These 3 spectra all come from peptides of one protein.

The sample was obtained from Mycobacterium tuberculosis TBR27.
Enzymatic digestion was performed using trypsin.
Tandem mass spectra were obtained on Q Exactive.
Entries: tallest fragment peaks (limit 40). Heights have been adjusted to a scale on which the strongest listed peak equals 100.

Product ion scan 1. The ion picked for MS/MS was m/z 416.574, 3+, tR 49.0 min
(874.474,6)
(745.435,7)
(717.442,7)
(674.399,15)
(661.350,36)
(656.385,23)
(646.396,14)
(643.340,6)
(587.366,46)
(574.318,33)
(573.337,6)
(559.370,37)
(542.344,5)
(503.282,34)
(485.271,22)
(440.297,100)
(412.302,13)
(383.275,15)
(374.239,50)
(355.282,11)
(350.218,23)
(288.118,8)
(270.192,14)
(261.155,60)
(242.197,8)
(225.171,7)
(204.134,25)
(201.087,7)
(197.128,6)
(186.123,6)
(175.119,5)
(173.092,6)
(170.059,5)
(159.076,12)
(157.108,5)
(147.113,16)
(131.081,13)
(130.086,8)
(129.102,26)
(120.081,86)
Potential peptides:
1. RLIGFSAELGGK	0.99
Fragment ions: {"y1": 147.113, "y2": 204.134, "y3": 261.155, "y3^2": 131.081, "y4": 374.239, "y5": 503.282, "y6": 574.318, "y7": 661.350, "b2": 270.192, "b3": 383.275, "b4": 440.297, "b5": 587.366, "b6": 674.399, "b7": 745.435, "b8": 874.474, "y1-H2O": 129.102, "y1-NH3": 130.086, "y2-H2O": 186.123, "y5-H2O": 485.271, "y7-H2O": 643.340, "b6-H2O": 656.385, "a2": 242.197, "a3": 355.282, "a4": 412.302, "a5": 559.370, "a6": 646.396, "a7": 717.442, "int SA": 159.076, "int AE-CO": 173.092, "int AE": 201.087, "int SAE": 288.118, "F immonium": 120.081}

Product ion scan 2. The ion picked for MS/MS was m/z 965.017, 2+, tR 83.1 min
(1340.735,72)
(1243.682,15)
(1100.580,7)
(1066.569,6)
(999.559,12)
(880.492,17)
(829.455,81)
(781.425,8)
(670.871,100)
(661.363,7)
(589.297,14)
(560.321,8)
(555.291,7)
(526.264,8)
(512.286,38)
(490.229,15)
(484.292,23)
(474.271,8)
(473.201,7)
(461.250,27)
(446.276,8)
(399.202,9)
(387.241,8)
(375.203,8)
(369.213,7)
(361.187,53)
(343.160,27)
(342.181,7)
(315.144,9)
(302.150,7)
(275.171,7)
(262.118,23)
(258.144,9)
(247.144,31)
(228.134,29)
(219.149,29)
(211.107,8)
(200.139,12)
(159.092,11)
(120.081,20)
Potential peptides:
1. VFNLDPPFGIPATVWQK	0.99
Fragment ions: {"y2": 275.171, "y3": 461.250, "y4": 560.321, "y5": 661.363, "y7": 829.455, "y9": 999.559, "y11": 1243.682, "y12": 1340.735, "y12^2": 670.871, "b2": 247.144, "b3": 361.187, "b4": 474.271, "b5": 589.297, "b10": 1100.580, "y2-NH3": 258.144, "a2": 219.149, "a4": 446.276, "int NL-CO": 200.139, "int NL": 228.134, "int FN": 262.118, "int PFG": 302.150, "int WQ": 315.144, "int PPF": 342.181, "int NLD": 343.160, "int PATV": 369.213, "int FNL": 375.203, "int PPFG": 399.202, "int FNLD": 490.229, "int PPFGI": 512.286, "int PATVW": 555.291, "F immonium": 120.081, "W immonium": 159.092}

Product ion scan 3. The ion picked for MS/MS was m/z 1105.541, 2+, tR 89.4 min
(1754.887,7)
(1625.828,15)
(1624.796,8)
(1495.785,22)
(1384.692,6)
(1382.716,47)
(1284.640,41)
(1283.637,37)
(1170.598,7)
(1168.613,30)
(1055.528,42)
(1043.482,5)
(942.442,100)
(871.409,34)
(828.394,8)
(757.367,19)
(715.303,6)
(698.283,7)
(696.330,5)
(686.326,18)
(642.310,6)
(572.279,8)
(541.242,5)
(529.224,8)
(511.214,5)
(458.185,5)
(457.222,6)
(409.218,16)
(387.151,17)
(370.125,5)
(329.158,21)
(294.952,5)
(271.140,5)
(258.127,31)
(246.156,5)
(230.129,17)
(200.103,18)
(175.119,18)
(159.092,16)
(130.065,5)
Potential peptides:
1. WAAQEEIVDLIANANYYAR	0.90
Fragment ions: {"y1": 175.119, "y2": 246.156, "y3": 409.218, "y4": 572.279, "y5": 686.326, "y6": 757.367, "y7": 871.409, "y8": 942.442, "y9": 1055.528, "y10": 1168.613, "y11": 1283.637, "y11^2": 642.310, "y12": 1382.716, "y13": 1495.785, "b2": 258.127, "b3": 329.158, "b4": 457.222, "b6": 715.303, "b7": 828.394, "b6-NH3": 698.283, "a2": 230.129, "int AQ": 200.103, "int AAQ": 271.140, "int QEE": 387.151, "int AQEE": 458.185, "W immonium": 159.092, "y11 iso1": 1284.640}

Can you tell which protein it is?
Putative succinate-semialdehyde dehydrogenase [NADP(+)] 2 (gabD2, P9WNX7).

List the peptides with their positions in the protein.
WAAQEEIVDLIANANYYAR (102-120), RLIGFSAELGGK (247-258), VFNLDPPFGIPATVWQK (486-502).

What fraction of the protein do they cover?
9% of the sequence (48 out of 518 residues).